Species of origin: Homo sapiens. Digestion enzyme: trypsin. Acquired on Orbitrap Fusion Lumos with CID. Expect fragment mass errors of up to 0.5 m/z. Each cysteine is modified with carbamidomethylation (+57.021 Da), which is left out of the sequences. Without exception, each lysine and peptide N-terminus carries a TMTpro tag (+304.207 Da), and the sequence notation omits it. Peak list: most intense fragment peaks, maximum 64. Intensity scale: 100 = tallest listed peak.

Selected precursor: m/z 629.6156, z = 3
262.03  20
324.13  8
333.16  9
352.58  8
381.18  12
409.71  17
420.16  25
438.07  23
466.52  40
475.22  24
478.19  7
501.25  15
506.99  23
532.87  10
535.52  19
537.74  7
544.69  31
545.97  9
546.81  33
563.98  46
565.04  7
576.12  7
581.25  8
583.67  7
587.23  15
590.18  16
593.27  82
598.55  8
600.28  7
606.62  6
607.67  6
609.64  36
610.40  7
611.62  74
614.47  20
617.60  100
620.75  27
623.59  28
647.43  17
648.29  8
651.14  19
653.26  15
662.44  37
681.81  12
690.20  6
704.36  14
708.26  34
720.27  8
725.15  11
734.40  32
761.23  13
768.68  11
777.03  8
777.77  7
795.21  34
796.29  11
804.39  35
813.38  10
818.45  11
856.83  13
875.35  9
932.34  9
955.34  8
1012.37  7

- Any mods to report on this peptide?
  No modification to report.

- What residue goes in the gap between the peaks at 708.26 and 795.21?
  gap=86.95; residue=serine (S); residue mass=87.03

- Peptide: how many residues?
  The peptide is 21 residues long.

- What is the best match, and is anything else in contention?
  GGGGGGGGGGGCSGSGSSASR (high)

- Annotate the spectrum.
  {"262.03": "y2", "333.16": "y3", "420.16": "y4", "651.14": "y7", "708.26": "y8", "795.21": "y9", "955.34": "y10", "478.19": "y10^2", "1012.37": "y11", "535.52": "y12^2", "620.75": "y15^2", "704.36": "b7", "761.23": "b8", "818.45": "b9", "875.35": "b10", "438.07": "b10^2", "932.34": "b11", "466.52": "b11^2", "546.81": "b12^2", "662.44": "b15^2", "734.40": "b17^2", "777.77": "b18^2", "813.38": "b19^2", "856.83": "b20^2", "690.20": "y8-H2O", "537.74": "b12-H2O^2", "581.25": "b13-H2O^2", "609.64": "b14-H2O^2", "653.26": "b15-H2O^2", "681.81": "b16-H2O^2", "804.39": "b19-H2O^2", "506.99": "y5 or y11^2", "563.98": "y6 or y13^2", "590.18": "b5 or b13^2", "623.59": "p-H2O^3", "796.29": "y9 isotope"}

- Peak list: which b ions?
  b7, b8, b9, b10, b11, b12, b15, b17, b18, b19 and b20.

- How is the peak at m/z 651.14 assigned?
  You are looking at y7 at m/z 651.14, which corresponds to the last 7 residues (SGSSASR), charge 1+.

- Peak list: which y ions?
  y2, y3, y4, y7, y8, y9, y10, y11, y12 and y15.

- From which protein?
  Phosphatidylinositol 4-kinase alpha (PI4KA, P42356), residues 8 to 28.